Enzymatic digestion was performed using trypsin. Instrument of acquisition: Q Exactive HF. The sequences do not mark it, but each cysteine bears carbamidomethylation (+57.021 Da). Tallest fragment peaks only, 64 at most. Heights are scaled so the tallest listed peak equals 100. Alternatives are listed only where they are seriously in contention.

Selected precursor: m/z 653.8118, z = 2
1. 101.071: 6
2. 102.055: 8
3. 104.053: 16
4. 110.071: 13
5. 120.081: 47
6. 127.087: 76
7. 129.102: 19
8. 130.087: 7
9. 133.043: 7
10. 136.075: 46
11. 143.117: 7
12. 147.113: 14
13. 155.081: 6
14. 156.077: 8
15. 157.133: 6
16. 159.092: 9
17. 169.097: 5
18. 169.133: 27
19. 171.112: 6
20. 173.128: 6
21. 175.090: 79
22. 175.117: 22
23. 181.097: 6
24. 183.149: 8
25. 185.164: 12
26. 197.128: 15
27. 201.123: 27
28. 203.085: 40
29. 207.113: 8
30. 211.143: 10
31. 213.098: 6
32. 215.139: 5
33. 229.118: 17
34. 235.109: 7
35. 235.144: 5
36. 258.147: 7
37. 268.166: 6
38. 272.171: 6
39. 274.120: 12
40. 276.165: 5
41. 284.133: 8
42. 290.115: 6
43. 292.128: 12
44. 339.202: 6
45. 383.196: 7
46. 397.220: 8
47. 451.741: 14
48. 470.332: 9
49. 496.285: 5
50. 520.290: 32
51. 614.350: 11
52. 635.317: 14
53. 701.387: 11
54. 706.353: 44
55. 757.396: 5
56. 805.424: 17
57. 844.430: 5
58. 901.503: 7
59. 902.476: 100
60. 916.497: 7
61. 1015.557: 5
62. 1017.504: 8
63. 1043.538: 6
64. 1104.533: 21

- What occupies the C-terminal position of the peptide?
  That is arginine (R).

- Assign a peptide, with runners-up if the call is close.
  AMSDPVADMLTR (99%)

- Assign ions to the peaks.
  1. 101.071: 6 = none
2. 102.055: 8 = none
3. 104.053: 16 = imm. M
4. 110.071: 13 = none
5. 120.081: 47 = none
6. 127.087: 76 = none
7. 129.102: 19 = none
8. 130.087: 7 = none
9. 133.043: 7 = none
10. 136.075: 46 = none
11. 143.117: 7 = internal VA-CO
12. 147.113: 14 = none
13. 155.081: 6 = none
14. 156.077: 8 = none
15. 157.133: 6 = none
16. 159.092: 9 = none
17. 169.097: 5 = none
18. 169.133: 27 = internal PV-CO
19. 171.112: 6 = internal VA
20. 173.128: 6 = none
21. 175.090: 79 = a2
22. 175.117: 22 = y1
23. 181.097: 6 = none
24. 183.149: 8 = none
25. 185.164: 12 = none
26. 197.128: 15 = internal PV
27. 201.123: 27 = none
28. 203.085: 40 = b2
29. 207.113: 8 = none
30. 211.143: 10 = none
31. 213.098: 6 = none
32. 215.139: 5 = internal LT
33. 229.118: 17 = none
34. 235.109: 7 = none
35. 235.144: 5 = none
36. 258.147: 7 = none
37. 268.166: 6 = internal PVA
38. 272.171: 6 = none
39. 274.120: 12 = none
40. 276.165: 5 = y2
41. 284.133: 8 = none
42. 290.115: 6 = b3
43. 292.128: 12 = none
44. 339.202: 6 = none
45. 383.196: 7 = none
46. 397.220: 8 = none
47. 451.741: 14 = y8++
48. 470.332: 9 = none
49. 496.285: 5 = none
50. 520.290: 32 = y4
51. 614.350: 11 = none
52. 635.317: 14 = y5
53. 701.387: 11 = none
54. 706.353: 44 = y6
55. 757.396: 5 = none
56. 805.424: 17 = y7
57. 844.430: 5 = none
58. 901.503: 7 = none
59. 902.476: 100 = y8
60. 916.497: 7 = none
61. 1015.557: 5 = none
62. 1017.504: 8 = y9
63. 1043.538: 6 = none
64. 1104.533: 21 = y10